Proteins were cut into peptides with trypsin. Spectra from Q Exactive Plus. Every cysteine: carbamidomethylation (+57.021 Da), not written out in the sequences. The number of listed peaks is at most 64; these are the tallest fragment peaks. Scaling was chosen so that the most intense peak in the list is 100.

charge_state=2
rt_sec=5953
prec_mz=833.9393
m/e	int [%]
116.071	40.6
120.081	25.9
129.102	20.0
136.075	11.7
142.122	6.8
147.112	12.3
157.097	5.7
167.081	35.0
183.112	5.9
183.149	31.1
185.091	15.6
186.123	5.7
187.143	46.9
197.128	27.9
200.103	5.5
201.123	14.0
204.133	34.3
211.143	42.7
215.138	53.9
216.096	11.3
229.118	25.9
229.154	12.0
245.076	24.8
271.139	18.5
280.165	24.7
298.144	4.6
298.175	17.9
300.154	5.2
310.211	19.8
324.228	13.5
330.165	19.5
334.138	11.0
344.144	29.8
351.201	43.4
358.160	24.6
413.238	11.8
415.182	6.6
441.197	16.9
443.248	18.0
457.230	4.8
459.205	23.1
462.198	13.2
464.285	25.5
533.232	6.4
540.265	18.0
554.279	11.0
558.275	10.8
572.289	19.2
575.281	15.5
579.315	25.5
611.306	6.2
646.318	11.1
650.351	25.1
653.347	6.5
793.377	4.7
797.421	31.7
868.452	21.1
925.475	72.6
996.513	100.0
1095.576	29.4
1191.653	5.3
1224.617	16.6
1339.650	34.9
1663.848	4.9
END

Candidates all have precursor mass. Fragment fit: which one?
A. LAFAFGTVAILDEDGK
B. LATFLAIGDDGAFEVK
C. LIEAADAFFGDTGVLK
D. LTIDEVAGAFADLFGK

Option: D; peptide: LTIDEVAGAFADLFGK. The matched b and y ions number 2 for A, 2 for B, 1 for C and 16 for D.

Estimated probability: 0.99
Fragment ions: 120.08 imm F, 129.10 y1-H2O, 147.11 y1, 186.12 y2-H2O, 187.14 a2, 197.13 b2-H2O, 200.10 internal AGA, 201.12 internal ID-CO, 204.13 y2, 215.14 b2, 229.12 internal ID, 245.08 internal DE, 300.15 internal EVA, 310.21 b3-H2O, 330.17 internal TID, 334.14 internal FAD, 344.14 internal DEV, 351.20 y3, 358.16 internal IDE, 415.18 internal DEVA, 443.25 b4, 457.23 internal IDEV, 459.21 internal TIDE, 464.29 y4, 554.28 b5-H2O, 572.29 b5, 579.32 y5, 650.35 y6, 653.35 b6-H2O, 797.42 y7, 868.45 y8, 925.48 y9, 996.51 y10, 1095.58 y11, 1224.62 y12, 1339.65 y13